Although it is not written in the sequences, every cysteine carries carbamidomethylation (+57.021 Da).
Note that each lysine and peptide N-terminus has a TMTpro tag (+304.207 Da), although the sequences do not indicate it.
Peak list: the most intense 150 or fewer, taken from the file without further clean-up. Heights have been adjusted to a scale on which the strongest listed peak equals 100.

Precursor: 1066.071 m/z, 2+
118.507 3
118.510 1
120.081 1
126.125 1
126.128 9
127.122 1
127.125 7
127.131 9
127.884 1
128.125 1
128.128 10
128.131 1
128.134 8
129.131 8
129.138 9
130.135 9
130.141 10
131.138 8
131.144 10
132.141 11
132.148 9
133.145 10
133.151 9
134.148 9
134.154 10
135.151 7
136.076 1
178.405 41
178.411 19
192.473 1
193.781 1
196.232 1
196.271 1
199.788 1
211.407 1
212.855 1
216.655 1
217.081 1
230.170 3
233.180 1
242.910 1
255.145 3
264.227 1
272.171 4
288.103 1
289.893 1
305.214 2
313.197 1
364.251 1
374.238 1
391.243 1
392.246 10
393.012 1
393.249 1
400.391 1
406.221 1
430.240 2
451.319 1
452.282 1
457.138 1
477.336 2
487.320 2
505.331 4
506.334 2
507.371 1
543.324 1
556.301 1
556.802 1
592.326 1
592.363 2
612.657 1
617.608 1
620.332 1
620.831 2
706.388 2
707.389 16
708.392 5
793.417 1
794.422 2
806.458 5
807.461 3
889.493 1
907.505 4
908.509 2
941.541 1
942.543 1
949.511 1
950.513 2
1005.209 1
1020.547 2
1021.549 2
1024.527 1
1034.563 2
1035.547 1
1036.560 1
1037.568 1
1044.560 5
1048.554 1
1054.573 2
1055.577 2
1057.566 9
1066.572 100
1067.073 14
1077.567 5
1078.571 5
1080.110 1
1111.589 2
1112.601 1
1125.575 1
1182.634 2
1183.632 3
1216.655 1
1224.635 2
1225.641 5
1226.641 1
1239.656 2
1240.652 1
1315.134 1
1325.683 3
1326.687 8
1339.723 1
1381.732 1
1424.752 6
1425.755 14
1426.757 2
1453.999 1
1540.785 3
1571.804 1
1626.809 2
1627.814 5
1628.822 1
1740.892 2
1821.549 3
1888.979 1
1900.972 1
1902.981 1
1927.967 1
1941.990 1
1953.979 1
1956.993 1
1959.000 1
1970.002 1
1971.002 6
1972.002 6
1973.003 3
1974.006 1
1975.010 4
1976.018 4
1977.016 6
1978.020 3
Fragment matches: [(272.17, "y2+ +PR"), (430.24, "y4+ +GT"), (543.32, "y5+ +I"), (706.39, "y6+ +Y"), (793.42, "y7+ +S"), (949.51, "y9+ +GV"), (1020.55, "y10+ +A"), (1077.57, "y11+ +G"), (1224.64, "y12+ +F"), (1325.68, "y13+ +T"), (1424.75, "y14+ +V"), (1626.81, "y16+ +SD"), (392.25, "b1+ +S"), (505.33, "b2+ +I"), (592.36, "b3+ +S"), (707.39, "b4+ +D"), (806.46, "b5+ +V"), (907.51, "b6+ +T"), (1054.57, "b7+ +F"), (1111.59, "b8+ +G"), (1182.63, "b9+ +A"), (1239.66, "b10+ +G"), (1425.76, "b12+ +VS"), (255.15, "y2-NH3+"), (487.32, "b2-H2O+"), (889.49, "b6-H2O+"), (1036.56, "b7-H2O+"), (364.25, "a1+"), (477.34, "a2+"), (1057.57, "p-NH3++"), (120.08, "imm(F)"), (136.08, "imm(Y)"), (305.21, "tag ion"), (126.13, "reporter ion"), (126.13, "reporter ion"), (127.12, "reporter ion"), (127.13, "reporter ion"), (127.13, "reporter ion"), (128.13, "reporter ion"), (128.13, "reporter ion"), (128.13, "reporter ion"), (128.13, "reporter ion"), (129.13, "reporter ion"), (129.14, "reporter ion"), (130.14, "reporter ion"), (130.14, "reporter ion"), (131.14, "reporter ion"), (131.14, "reporter ion"), (132.14, "reporter ion"), (132.15, "reporter ion"), (133.15, "reporter ion"), (133.15, "reporter ion"), (134.15, "reporter ion"), (134.15, "reporter ion"), (135.15, "reporter ion"), (393.25, "b1+ isotope"), (506.33, "b2+ isotope"), (708.39, "b4+ isotope"), (807.46, "b5+ isotope"), (908.51, "b6+ isotope"), (1021.55, "y10+ isotope"), (1037.57, "b7-H2O+ isotope"), (1055.58, "b7+ isotope"), (1078.57, "y11+ isotope"), (1112.60, "b8+ isotope"), (1240.65, "b10+ isotope"), (1426.76, "b12+ isotope")]
What it could be:
1. SISDVTFGAGVSYIGTPR | 0.99
Modified residues: only the fixed ones
Theoretical neutral mass: 2130.1282 Da
Source protein: Condensin-2 complex subunit D3 (NCAPD3, P42695)
Location: 1419-1436
Species: Homo sapiens
Stretches of unproven order: G15-T16, P17-R18

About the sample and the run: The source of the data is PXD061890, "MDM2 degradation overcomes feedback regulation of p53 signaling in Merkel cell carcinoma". Species: Homo sapiens. Cleaved with trypsin. The measurements used Orbitrap Fusion Lumos as the mass spectrometer and HCD for fragmentation.